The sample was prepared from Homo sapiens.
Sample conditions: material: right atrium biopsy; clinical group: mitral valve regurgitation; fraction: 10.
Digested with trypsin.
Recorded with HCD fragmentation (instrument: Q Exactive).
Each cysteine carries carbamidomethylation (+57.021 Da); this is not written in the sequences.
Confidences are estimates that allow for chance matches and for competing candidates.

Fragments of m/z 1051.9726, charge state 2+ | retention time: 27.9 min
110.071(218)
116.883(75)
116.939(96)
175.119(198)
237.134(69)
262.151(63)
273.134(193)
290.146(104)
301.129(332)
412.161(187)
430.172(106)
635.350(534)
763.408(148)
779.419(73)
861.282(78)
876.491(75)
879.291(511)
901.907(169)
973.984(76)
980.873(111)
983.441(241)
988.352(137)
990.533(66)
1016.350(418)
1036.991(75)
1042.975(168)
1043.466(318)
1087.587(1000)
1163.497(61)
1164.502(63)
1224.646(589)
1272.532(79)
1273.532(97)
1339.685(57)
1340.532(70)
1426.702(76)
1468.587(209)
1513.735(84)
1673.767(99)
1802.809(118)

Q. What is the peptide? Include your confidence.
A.
1) HYECSSDHPNLQPYLSR | 99%

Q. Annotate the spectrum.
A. y9 at 1087.587; y10 at 1224.646; y5 at 635.350; b7 at 879.291; b8 at 1016.350; b2 at 301.129; y16(2+) at 983.441; imm(H) at 110.071; b12 at 1468.587; y1 at 175.119; a2 at 273.134; b3-H2O at 412.161; y15(2+) at 901.907; y6 at 763.408; a8 at 988.352; y15 at 1802.809; b3 at 430.172; y14 at 1673.767; y13 at 1513.735; b7-H2O at 861.282; y12 at 1426.702; y7 at 876.491; b11 at 1340.532; y8 at 990.533; y2 at 262.151; y11 at 1339.685

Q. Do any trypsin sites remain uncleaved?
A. No.